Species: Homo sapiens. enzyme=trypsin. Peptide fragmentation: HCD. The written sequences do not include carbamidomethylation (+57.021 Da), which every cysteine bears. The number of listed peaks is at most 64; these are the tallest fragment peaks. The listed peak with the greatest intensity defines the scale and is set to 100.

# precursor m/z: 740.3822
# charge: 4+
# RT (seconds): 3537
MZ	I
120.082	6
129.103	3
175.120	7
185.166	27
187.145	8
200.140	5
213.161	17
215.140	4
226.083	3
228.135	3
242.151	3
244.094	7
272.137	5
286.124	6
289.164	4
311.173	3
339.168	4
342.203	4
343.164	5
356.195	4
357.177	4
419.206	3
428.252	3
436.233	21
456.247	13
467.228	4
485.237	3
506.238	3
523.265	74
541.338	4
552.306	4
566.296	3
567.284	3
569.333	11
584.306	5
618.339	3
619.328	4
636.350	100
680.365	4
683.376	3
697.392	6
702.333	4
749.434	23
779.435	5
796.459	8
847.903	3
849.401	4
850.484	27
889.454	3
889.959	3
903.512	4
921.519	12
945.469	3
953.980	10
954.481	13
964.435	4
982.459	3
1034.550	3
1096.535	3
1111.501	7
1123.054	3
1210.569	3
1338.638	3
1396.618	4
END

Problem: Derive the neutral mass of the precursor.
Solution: Take the m/z, subtract 1.00728, multiply what remains by 4, and you get 2957.500 Da.

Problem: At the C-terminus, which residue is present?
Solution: That is arginine (R).

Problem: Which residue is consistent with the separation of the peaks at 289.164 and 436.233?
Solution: The residue matching the gap of 147.069 is phenylalanine (F), residue mass 147.068.

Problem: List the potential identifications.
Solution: IVENIQVFDFKLSDEEMATILSFNR, near certain

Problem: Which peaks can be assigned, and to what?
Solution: 120.08: F immonium | 175.12: y1 | 185.17: a2 | 187.15: internal TI-CO | 200.14: internal NI-CO | 213.16: b2 | 215.14: internal TI | 226.08: internal EN-H2O | 228.14: internal NI | 242.15: internal IQ | 244.09: internal EN | 272.14: y2-NH3 | 289.16: y2 | 339.17: internal ENI-H2O | 342.20: b3 | 343.16: internal VEN | 356.20: internal NIQ | 357.18: internal ENI | 419.21: y3-NH3 | 428.25: a4 | 436.23: y3 | 456.25: b4 | 485.24: internal ENIQ | 506.24: y4-NH3 | 523.27: y4 | 541.34: a5 | 552.31: b5-NH3 | 569.33: b5 | 618.34: y5-H2O | 619.33: y5-NH3 | 636.35: y5 | 680.37: b6-NH3 | 697.39: b6 | 749.43: y6 | 779.44: b7-NH3 | 796.46: b7 | 850.48: y7 | 889.45: b15++ | 889.96: b15++ isotope | 903.51: y8-H2O | 921.52: y8 | 945.47: b16-NH3++ | 953.98: b16++ | 954.48: b16++ isotope | 1034.55: y9-H2O | 1096.54: b19-H2O++ | 1123.05: y19-NH3++

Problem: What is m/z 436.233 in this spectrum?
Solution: At m/z 436.233 the ion is y3, which denotes the last 3 residues (FNR), charge 1+.

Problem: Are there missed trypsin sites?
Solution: 1, C-terminal to K11.

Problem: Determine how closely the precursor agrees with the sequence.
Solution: Theoretical m/z 740.3784; mass error +5.1 ppm.